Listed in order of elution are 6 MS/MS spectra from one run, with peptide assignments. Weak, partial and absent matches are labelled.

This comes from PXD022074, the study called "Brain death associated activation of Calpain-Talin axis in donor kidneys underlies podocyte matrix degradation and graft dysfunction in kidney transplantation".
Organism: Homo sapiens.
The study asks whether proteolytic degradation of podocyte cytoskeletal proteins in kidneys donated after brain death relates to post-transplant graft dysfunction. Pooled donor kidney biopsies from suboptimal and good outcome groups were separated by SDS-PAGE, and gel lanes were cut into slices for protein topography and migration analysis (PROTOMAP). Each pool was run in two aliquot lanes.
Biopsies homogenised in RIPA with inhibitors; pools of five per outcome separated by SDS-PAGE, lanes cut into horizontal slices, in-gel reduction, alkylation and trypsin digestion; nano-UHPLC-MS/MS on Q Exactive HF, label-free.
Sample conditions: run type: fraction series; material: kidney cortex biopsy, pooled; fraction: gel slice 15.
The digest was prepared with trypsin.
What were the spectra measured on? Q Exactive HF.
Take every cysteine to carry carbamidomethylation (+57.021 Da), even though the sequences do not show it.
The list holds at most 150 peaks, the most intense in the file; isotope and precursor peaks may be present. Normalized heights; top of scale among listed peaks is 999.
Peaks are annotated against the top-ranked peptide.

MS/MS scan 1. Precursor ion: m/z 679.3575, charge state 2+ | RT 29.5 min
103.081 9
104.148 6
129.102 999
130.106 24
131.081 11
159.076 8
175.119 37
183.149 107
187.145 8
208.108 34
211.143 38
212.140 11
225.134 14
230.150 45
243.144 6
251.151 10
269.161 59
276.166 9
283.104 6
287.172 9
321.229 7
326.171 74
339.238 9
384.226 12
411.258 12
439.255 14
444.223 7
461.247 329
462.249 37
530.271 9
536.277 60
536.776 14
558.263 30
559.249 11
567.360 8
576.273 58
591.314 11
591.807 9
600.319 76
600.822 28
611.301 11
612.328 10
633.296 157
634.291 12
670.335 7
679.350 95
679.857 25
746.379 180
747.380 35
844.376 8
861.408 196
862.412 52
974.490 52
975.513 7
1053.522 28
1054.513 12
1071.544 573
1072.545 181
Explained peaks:
175.119 → y1 +R
276.166 → y2 +T
461.247 → y4 +GQ
576.273 → y5 +N[Deamidated]
633.296 → y6 +G
746.379 → y7 +L
861.408 → y8 +D
974.490 → y9 +I
1071.544 → y10 +P
536.277 → y10++
600.319 → y11++ +K
159.076 → b2 +GT
287.172 → b3 +K
384.226 → b4 +P
444.223 → y4-NH3
558.263 → y5-H2O
559.249 → y5-NH3
844.376 → y8-NH3
591.314 → y11-H2O++
591.807 → y11-NH3++
269.161 → b3-H2O
131.081 → a2
183.149 → internal PI-CO
211.143 → internal PI
212.140 → internal TK-H2O
230.150 → internal TK
326.171 → internal PID
339.238 → internal KPI
439.255 → internal PIDL
611.301 → internal PIDLGN[Deamidated]
462.249 → y4 iso1
536.776 → y10++ iso1
600.822 → y11++ iso1
747.380 → y7 iso1
862.412 → y8 iso1
1072.545 → y10 iso1
ID: GTKPIDLGN[Deamidated]GQTR, almost certain

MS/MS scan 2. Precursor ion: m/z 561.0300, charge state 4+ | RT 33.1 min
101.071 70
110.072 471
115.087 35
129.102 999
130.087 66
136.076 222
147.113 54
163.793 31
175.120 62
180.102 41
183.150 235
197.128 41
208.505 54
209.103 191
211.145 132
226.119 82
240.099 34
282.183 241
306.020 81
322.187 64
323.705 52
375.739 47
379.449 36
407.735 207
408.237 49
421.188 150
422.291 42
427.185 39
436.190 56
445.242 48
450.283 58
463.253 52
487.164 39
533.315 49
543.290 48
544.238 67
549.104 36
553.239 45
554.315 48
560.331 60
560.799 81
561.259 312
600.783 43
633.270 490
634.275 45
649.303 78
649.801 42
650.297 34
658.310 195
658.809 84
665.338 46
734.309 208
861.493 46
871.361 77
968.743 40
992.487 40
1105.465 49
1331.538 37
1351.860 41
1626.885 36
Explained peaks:
147.113 → y1 +K
421.188 → y3 +CN
633.270 → y5 +PD
734.309 → y6 +T
871.361 → y7 +H
436.190 → y7++
1105.465 → y9 +AY
553.239 → y9++
658.310 → y11++ +PL
450.283 → b4
282.183 → b5++ +L
463.253 → b8++ +M[Oxidation]SQ
129.102 → y1-H2O
130.087 → y1-NH3
427.185 → y7-H2O++
544.238 → y9-H2O++
600.783 → y10-H2O++
649.303 → y11-H2O++
861.493 → b8-CH4SO
422.291 → a4
183.150 → internal PL-CO
209.103 → internal AH
211.145 → internal PL
226.119 → internal QP
322.187 → internal AHL
445.242 → internal PLAY
487.164 → internal PDCN
101.071 → imm(Q)
110.072 → imm(H)
136.076 → imm(Y)
634.275 → y5 iso1
649.801 → y11-H2O++ iso1
650.297 → y11-H2O++ iso2
658.809 → y11++ iso1
ID: LKAHLM[Oxidation]SQPLAYHTPDCNK isolated at M+1, almost certain

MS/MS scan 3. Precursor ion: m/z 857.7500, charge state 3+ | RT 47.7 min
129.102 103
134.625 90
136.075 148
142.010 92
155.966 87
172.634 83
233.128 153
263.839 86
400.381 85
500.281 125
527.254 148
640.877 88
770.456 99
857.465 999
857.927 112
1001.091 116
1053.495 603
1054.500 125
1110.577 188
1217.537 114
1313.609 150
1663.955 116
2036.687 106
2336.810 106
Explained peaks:
1053.495 → y10
527.254 → y10++
1313.609 → y12 +PY
770.456 → b8
1110.577 → b12
129.102 → y1-H2O
136.075 → imm(Y)
1054.500 → y10 iso1
ID: GRIVTVGSPAGDM[Oxidation]PYPCLGAYGTSK isolated at M+1, about even

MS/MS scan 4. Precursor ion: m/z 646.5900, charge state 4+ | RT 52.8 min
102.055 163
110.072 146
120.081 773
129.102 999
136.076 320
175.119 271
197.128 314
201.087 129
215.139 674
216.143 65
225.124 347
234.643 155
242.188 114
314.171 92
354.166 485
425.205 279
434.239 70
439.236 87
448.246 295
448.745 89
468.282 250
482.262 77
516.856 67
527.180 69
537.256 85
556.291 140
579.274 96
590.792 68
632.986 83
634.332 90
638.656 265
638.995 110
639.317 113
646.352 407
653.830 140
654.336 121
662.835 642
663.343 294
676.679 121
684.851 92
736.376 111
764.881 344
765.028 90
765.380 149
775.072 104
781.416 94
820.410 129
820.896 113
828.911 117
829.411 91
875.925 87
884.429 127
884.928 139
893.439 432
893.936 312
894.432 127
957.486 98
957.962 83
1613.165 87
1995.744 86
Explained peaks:
175.119 → y1 +R
468.282 → y3 +HR
234.643 → y3++
448.246 → y8++
634.332 → y12++
662.835 → y13++ +G
736.376 → y14++ +F
764.881 → y15++ +G
828.911 → y16++ +Q
893.439 → y17++ +E
957.486 → y18++ +K
638.656 → y18+++
556.291 → b5
439.236 → y8-H2O++
653.830 → y13-H2O++
820.410 → y16-NH3++
884.429 → y17-H2O++
225.124 → b2-H2O
354.166 → b3-H2O
425.205 → b4-H2O
102.055 → a1
215.139 → a2
201.087 → internal EA
242.188 → internal LK
314.171 → internal LEA
110.072 → imm(H)
120.081 → imm(F)
216.143 → a2 iso1
448.745 → y8++ iso1
638.995 → y18+++ iso1
654.336 → y13-H2O++ iso1
765.380 → y15++ iso1
829.411 → y16++ iso1
884.928 → y17-H2O++ iso1
893.936 → y17++ iso1
894.432 → y17++ iso2
ID: ELEALLKEQGFGGVTDAIGADHRR isolated at M+1, highly likely

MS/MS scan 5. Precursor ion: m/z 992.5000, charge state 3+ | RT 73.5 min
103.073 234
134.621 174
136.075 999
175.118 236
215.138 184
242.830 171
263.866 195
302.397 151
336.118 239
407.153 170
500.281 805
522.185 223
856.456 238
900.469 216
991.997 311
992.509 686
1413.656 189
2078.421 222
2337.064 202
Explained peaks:
175.118 → y1 +R
500.281 → y4 +PVE
856.456 → y15++
336.118 → b3 +DGY
407.153 → b4 +A
522.185 → b5 +D
136.075 → imm(Y)
ID: DGYADIVDVLNSPLEGPDQKSFIPVER isolated at M+2, about even; DGYADIVDVLN[Deamidated]SPLEGPDQKSFIPVER isolated at M+1, less likely

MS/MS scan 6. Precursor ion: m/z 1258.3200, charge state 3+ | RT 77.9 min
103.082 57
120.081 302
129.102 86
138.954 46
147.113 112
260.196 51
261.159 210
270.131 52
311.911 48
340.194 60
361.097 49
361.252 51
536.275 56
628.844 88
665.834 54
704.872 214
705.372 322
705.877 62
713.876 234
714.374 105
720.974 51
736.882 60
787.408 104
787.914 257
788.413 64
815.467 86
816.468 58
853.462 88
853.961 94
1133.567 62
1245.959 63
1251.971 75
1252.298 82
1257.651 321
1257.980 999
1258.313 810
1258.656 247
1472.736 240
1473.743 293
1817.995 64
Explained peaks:
147.113 → y1 +K
260.196 → y2 +L
705.372 → y6
1133.567 → y10
736.882 → y13++ +PNK
261.159 → b2 +LF
815.467 → b7
628.844 → b12++
1817.995 → b17
129.102 → y1-H2O
713.876 → b14-H2O++
787.408 → b15-H2O++
787.914 → b15-NH3++
120.081 → imm(F)
714.374 → b14-H2O++ iso1
788.413 → b15-NH3++ iso1
816.468 → b7 iso1
ID: LFIVDARPAMAATSFILMTTFPNKELADESQTLK isolated at M+3, more likely than not; LFIVDARPAMAATSFILMTTFPN[Deamidated]KELADESQTLK isolated at M+2, less likely